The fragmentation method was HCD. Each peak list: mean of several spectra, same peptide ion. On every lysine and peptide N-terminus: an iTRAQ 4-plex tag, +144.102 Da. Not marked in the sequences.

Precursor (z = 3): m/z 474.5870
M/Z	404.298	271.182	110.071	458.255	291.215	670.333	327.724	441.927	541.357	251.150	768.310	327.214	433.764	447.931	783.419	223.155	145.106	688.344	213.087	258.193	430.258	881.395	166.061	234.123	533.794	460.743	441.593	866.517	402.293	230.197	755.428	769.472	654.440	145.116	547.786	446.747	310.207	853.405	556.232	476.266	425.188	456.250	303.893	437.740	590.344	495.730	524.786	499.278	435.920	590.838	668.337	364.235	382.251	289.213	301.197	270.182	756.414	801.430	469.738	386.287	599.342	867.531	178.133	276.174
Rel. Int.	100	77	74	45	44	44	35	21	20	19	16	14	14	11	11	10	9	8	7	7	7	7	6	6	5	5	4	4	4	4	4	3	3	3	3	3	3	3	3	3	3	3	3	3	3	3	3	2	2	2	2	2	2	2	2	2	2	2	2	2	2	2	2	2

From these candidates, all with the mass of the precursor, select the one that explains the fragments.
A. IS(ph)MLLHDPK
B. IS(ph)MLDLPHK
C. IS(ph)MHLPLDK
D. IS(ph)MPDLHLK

Option D, IS(ph)MPDLHLK. Matched b and y fragment ions: 7 for A, 7 for B, 7 for C and 14 for D.

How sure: almost certain
Peak annotations:
404.298 y2
271.182 y3 2+
110.071 Imm-H
458.255 b3-H3PO4
291.215 y1
670.333 b5-H3PO4
327.724 y4 2+
441.927 precursor-H3PO4 3+
541.357 y3
251.150 LH internal
768.310 b5
327.214 b2-H3PO4
433.764 y6 2+
783.419 b6-H3PO4
223.155 LH-CO internal
145.106 intact tag
213.087 PD internal
258.193 b1
881.395 b6
533.794 y8-H3PO4 2+
460.743 b7-H3PO4 2+
866.517 y6
230.197 a1
769.472 y5
654.440 y4
853.405 a6
556.232 b3
425.188 b2
364.235 LHL internal
386.287 y2-H2O
867.531 y6 isotope